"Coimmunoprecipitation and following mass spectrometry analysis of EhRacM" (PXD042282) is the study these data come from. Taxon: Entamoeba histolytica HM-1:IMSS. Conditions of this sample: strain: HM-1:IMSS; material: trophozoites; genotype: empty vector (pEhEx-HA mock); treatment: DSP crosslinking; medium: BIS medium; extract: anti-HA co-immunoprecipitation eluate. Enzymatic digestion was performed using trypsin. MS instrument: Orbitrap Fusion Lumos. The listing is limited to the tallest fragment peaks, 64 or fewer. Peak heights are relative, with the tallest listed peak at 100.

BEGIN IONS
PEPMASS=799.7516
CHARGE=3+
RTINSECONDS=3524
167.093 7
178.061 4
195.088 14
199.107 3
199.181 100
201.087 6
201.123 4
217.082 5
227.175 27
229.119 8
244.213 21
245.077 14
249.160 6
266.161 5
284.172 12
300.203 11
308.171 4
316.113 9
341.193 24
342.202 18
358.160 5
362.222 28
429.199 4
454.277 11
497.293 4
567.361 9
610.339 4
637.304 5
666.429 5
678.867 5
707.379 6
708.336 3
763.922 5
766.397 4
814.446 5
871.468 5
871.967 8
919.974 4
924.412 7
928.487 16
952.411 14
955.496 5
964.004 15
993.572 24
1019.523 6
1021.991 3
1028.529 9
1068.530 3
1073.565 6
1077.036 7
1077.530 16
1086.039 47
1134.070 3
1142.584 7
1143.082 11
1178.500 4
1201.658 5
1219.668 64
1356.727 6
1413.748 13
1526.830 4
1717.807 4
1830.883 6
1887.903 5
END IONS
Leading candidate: LLDEANNTLGHPEPTEVLIGHK
ID confidence: 99%
Modifications: none | Molecular formula: C105H169N29O35 | Monoisotopic mass: 2396.2336 Da | Mass error: -0.3 ppm | Share of listed intensity explained: 82% | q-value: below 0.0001 | Taxon: Entamoeba histolytica
What each peak is:
GH-CO internal	167.093
GH internal	195.088
PT internal	199.107
a2	199.181
EA internal	201.087
LD-CO internal	201.123
DE-CO internal	217.082
b2	227.175
LD internal	229.119
DE internal	245.077
y2-H2O	266.161
y2	284.172
LGH internal	308.171
DEA internal	316.113
y3	341.193
b3	342.202
LDE internal	358.160
LDEA internal	429.199
y4	454.277
y9²⁺	497.293
y5	567.361
y11²⁺	610.339
y6	666.429
y12²⁺	678.867
y13²⁺	707.379
y14²⁺	763.922
y15²⁺	814.446
y16²⁺	871.468
y16²⁺ M+1	871.967
y17-NH3²⁺	919.974
y17²⁺	928.487
y18-NH3²⁺	955.496
y18²⁺	964.004
y9	993.572
y19-H2O²⁺	1019.523
y19²⁺	1028.529
y20-H2O²⁺	1077.036
y20-NH3²⁺	1077.530
y20²⁺	1086.039
y21-NH3²⁺	1134.070
y21²⁺	1142.584
y21²⁺ M+1	1143.082
y11-H2O	1201.658
y11	1219.668
y12	1356.727
y13	1413.748
y14	1526.830
b17	1830.883